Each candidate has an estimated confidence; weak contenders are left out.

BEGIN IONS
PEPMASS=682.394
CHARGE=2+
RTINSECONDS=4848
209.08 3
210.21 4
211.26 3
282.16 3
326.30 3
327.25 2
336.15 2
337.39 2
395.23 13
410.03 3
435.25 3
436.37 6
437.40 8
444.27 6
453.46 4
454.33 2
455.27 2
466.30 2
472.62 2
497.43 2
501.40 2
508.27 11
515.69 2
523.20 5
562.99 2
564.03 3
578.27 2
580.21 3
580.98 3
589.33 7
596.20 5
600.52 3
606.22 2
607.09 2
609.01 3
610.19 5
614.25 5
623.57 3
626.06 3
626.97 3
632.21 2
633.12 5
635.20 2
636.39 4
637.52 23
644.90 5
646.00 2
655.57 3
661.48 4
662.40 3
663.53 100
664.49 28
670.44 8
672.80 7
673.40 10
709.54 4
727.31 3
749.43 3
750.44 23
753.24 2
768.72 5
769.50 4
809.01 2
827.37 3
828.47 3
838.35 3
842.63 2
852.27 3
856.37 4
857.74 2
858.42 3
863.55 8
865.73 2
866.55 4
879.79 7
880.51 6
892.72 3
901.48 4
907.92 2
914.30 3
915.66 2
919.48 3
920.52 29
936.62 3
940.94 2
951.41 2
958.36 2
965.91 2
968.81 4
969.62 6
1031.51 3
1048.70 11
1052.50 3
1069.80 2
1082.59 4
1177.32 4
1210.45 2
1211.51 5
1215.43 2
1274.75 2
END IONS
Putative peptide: VSEQGLIEILEK[Label:13C(6)]
Match confidence: 99%
Theoretical neutral mass: 1362.7702 Da; Explained intensity: 30%; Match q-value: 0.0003; Protein match: Programmed cell death protein 5 (Pdcd5, P56812); Neutral mass: 1362.773 Da; Order not fixed by the main ion series: V1-E3, E11-K12
Peak assignments: 920.52 [y8], 637.52 [y5], 750.44 [y6], 395.23 [y3], 508.27 [y4], 1048.70 [y9], 673.40 [precursor-H2O²⁺], 863.55 [y7], 969.62 [b9], 444.27 [b4], 614.25 [b6], 596.20 [b6-H2O], 856.37 [b8], 1082.59 [b10], 727.31 [b7], 282.16 [y2], 838.35 [b8-H2O], 951.41 [b9-H2O]

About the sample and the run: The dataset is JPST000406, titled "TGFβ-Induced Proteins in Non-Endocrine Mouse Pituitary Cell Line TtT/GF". The specimen is from Mus musculus. Digest: trypsin. Spectrometer: LTQ Orbitrap. Fragment tolerance: 0.5 m/z.